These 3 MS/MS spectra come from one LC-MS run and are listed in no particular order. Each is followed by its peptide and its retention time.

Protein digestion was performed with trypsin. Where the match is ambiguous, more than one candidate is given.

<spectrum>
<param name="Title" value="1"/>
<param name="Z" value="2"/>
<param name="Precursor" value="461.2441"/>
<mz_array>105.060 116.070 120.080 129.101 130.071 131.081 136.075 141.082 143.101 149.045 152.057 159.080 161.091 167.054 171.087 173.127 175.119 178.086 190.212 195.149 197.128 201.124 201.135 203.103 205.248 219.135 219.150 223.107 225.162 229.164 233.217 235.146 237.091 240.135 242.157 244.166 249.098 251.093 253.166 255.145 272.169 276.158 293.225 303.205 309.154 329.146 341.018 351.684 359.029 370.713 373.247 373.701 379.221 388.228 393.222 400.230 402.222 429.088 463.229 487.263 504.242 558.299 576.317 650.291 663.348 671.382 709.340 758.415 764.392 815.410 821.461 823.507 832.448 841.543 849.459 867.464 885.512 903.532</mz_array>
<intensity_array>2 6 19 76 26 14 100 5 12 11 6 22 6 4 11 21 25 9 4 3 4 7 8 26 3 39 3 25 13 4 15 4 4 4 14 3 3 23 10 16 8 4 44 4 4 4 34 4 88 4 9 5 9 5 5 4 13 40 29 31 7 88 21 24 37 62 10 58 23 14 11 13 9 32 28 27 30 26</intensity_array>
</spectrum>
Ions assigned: 175.12 y1 | 272.17 y2 | 400.23 y3 | 487.26 y4 | 558.30 y5 | 671.38 y6 | 758.42 y7 | 255.15 y2-NH3 | 504.24 b5-H2O | 223.11 a2 | 136.08 imm(Y)
Proposed peptide: YSIASQPR
Estimated confidence: near certain
Retention time: 6.6 min

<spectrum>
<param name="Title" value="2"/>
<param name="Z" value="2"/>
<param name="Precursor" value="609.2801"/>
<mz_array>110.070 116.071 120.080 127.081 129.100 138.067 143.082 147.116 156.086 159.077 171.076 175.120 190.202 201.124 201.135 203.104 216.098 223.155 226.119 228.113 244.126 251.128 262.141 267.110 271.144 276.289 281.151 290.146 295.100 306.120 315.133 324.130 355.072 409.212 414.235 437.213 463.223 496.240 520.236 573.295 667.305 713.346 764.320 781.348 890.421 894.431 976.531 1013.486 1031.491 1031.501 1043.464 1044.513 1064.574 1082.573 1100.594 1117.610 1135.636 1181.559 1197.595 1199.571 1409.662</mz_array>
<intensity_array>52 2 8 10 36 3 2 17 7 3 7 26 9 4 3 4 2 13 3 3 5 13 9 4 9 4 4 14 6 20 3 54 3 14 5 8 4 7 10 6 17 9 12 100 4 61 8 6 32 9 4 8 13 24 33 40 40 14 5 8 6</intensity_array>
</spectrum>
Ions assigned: 175.12 y1 | 290.15 y2 | 520.24 y4 | 667.31 y5 | 781.35 y6 | 894.43 y7 | 1031.49 y8 | 324.13 b3 | 437.21 b4 | 764.32 y6-NH3 | 1013.49 y8-H2O | 306.12 b3-H2O | 159.08 a2 | 267.11 int EH | 110.07 imm(H) | 120.08 imm(F)
Proposed peptide: GEHINFTEDR
Estimated confidence: near certain
Retention time: 7.6 min

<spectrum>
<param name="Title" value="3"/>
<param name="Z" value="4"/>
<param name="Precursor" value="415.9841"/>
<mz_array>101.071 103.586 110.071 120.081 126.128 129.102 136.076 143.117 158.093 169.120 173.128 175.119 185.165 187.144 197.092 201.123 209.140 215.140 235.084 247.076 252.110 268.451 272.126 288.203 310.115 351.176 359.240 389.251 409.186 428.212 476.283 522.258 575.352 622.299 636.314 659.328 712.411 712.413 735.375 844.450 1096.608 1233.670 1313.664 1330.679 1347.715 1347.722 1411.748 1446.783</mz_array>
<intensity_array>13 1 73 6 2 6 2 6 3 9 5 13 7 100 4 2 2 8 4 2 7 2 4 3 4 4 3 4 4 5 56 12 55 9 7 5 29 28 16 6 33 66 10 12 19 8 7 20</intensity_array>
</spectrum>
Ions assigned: 175.12 y1 | 288.20 y2 | 389.25 y3 | 476.28 y4 | 575.35 y5 | 712.41 y6 | 1096.61 y10 | 1233.67 y11 | 1347.72 y12 | 1446.78 y13 | 215.14 b2 | 158.09 y1-NH3 | 1330.68 y12-NH3 | 187.14 a2 | 252.11 int NH | 272.13 int GDV | 310.12 int HGD | 351.18 int VNH | 409.19 int HGDV | 110.07 imm(H)
Proposed peptide: TIVNHGDVLHVSTLR
Estimated confidence: near certain
Retention time: 19.6 min